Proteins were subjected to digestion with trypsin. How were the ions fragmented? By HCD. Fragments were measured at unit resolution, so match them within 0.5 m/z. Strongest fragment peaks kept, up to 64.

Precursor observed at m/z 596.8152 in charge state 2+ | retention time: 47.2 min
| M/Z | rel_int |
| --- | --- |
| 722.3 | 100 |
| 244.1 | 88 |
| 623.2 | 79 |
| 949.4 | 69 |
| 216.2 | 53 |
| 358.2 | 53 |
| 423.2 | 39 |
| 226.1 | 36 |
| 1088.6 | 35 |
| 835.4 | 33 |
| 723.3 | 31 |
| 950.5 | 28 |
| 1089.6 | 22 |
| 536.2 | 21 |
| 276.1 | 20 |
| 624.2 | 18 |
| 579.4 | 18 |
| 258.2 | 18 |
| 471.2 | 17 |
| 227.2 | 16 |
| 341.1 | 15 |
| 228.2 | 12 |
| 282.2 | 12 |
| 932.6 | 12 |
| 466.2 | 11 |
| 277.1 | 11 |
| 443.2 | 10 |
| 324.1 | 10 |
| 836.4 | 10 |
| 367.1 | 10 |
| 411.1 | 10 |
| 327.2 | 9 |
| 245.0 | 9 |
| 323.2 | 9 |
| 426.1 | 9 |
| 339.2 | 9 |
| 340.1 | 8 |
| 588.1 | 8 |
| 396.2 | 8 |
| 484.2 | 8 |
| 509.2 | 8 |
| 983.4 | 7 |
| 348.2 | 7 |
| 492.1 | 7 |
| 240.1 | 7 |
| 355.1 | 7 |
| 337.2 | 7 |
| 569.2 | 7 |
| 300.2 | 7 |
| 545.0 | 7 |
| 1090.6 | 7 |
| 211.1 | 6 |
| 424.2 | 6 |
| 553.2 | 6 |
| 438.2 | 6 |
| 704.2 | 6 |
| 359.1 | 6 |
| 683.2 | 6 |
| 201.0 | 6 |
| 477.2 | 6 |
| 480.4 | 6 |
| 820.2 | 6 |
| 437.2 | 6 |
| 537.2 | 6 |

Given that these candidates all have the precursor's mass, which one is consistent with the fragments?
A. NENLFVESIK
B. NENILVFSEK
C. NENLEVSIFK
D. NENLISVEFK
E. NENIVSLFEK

Choice E (NENIVSLFEK).

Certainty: confident, 99%
Explained peaks: 276.1 -> y2, 423.2 -> y3, 536.2 -> y4, 623.2 -> y5, 722.3 -> y6, 835.4 -> y7, 949.4 -> y8, 244.1 -> b2, 358.2 -> b3, 471.2 -> b4, 258.2 -> y2-H2O, 466.2 -> y8-H2O++, 341.1 -> b3-NH3, 553.2 -> b5-NH3, 216.2 -> a2, 443.2 -> a4, 588.1 -> prec-H2O++, 359.1 -> b3 13C, 424.2 -> y3 13C, 537.2 -> y4 13C, 624.2 -> y5 13C, 723.3 -> y6 13C, 836.4 -> y7 13C, 950.5 -> y8 13C